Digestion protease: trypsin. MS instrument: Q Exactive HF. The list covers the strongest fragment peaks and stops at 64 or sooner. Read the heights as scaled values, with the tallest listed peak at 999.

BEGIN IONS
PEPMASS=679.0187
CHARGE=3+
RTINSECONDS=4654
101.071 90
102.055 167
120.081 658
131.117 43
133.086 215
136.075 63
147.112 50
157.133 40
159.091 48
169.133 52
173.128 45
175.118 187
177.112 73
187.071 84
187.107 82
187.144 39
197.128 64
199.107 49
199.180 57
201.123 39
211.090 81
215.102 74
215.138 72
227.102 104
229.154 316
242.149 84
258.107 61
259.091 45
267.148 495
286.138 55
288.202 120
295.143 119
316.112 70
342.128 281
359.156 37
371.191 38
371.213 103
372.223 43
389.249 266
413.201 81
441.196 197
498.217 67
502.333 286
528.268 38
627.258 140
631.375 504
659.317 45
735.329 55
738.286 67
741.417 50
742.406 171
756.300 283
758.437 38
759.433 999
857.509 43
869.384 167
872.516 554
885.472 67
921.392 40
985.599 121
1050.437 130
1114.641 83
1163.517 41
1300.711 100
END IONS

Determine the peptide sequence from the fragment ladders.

The uncharged mass of the precursor at m/z 679.0187 (3+) is 2034.034 Da.

Start at 19.018 (water plus a proton) and follow the y series from the C-terminus:
y1 175.118: +156.100 = R
y2 288.202: +113.084 = L/I
y3 389.249: +101.047 = T
y4 502.333: +113.084 = L/I
y5 631.375: +129.042 = E
y6 759.433: +128.058 = Q
y7 872.516: +113.083 = L/I
y8 985.599: +113.083 = L/I
y9 1114.641: +129.042 = E
y? 1300.711: +186.070 = a gap, perhaps W, or A + D, or E + G
From the final y ion to the whole peptide (MH+): 734.33 = a gap that this step does not resolve

b series from the N-terminal end, starting value H+ (1.007):
b2 295.143: +294.136 = tentatively F + F
b? 735.329: +440.186 = a gap that this step does not resolve
b? 921.392: +186.063 = a gap, perhaps W, or A + D, or E + G
b? 1050.437: +129.045 = E
b? 1163.517: +113.080 = L/I

Result: {294.136}{440.186}{186.063}ELLQELTLR, incomplete where a mass is shown. Leu and Ile weigh the same, so both are written L.

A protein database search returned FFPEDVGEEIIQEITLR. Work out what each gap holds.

Gap 294.136 -> FF (294.137)
Gap 440.186 -> PEDV (440.191)
Gap 186.063 -> GE (186.064)
Total: 2034.031 Da calculated, 2034.034 Da from the precursor.

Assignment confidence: 0.99
Annotation:
101.07,imm Q
102.06,imm E
120.08,imm F
175.12,y1+
187.07,internal-GE
187.11,internal-DV-CO
187.14,internal-IT-CO
197.13,internal-IT-H2O
199.11,internal-PE-CO
215.10,internal-DV
215.14,internal-IT
227.10,internal-PE
242.15,internal-IQ
258.11,internal-QE
259.09,internal-EE
267.15,a2+
286.14,internal-VGE
288.20,y2+
295.14,b2+
316.11,internal-GEE
342.13,internal-PED
371.19,internal-IQE
371.21,y6-H2O++
372.22,y3-NH3+
389.25,y3+
441.20,internal-PEDV
498.22,internal-PEDVG
502.33,y4+
627.26,internal-PEDVGE
631.38,y5+
735.33,b6+
741.42,y6-H2O+
742.41,y6-NH3+
759.43,y6+
872.52,y7+
921.39,b8+
985.60,y8+
1050.44,b9+
1114.64,y9+
1163.52,b10+
1300.71,y11+